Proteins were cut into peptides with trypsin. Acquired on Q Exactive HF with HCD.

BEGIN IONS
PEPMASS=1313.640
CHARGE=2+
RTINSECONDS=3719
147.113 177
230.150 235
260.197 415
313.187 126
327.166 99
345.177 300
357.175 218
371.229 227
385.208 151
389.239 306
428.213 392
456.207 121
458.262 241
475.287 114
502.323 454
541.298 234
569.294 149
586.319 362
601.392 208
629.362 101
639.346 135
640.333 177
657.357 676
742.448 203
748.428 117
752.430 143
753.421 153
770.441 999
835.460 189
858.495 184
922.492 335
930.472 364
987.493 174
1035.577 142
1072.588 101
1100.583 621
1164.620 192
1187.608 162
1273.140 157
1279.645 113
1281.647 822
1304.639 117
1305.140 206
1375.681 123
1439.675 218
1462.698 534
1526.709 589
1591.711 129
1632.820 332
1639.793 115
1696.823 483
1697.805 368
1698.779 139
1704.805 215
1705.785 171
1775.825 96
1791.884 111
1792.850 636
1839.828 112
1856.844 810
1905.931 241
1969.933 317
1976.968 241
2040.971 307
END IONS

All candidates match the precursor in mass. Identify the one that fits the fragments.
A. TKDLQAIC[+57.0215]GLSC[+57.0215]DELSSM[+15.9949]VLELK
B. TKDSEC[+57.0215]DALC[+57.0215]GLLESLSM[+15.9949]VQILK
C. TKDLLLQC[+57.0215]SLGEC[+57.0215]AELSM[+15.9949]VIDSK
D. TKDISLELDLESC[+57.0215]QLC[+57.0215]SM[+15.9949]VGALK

A (TKDLQAIC[+57.0215]GLSC[+57.0215]DELSSM[+15.9949]VLELK). Matching b and y ions: 30 for A, 4 for B, 4 for C and 6 for D.

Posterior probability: 99%
Peak annotations: 770.441 [b7] | 1281.647 [prec-CH4SO++] | 1856.844 [y16] | 657.357 [b6] | 1792.850 [y16-CH4SO] | 1100.583 [b10] | 1526.709 [y13] | 1696.823 [y15] | 502.323 [y4] | 260.197 [y2] | 428.213 [DLQA internal] | 930.472 [b8] | 586.319 [b5] | 922.492 [y8] | 1632.820 [y15-CH4SO] | 1969.933 [y17] | 2040.971 [y18] | 389.239 [y3] | 345.177 [b3] | 1905.931 [y17-CH4SO] | 458.262 [b4] | 1976.968 [y18-CH4SO] | 230.150 [b2] | 371.229 [y3-H2O] | 357.175 [DLQ internal] | 1439.675 [y12] | 1704.805 [b15] | 601.392 [y5] | 1305.140 [prec-NH3++] | 742.448 [a7] | 1164.620 [y10] | 835.460 [y7] | 858.495 [y8-CH4SO] | 147.113 [y1] | 987.493 [b9] | 1187.608 [b11] | 753.421 [b7-NH3] | 569.294 [b5-NH3] | 752.430 [b7-H2O] | 1035.577 [y9] | 639.346 [b6-H2O] | 1591.711 [b14] | 313.187 [LQA internal] | 1375.681 [y12-CH4SO] | 748.428 [y6] | 1304.639 [prec-H2O++] | 1639.793 [y14] | 1279.645 [y11] | 1839.828 [y16-NH3] | 1072.588 [a10] | 629.362 [a6] | 327.166 [b3-H2O]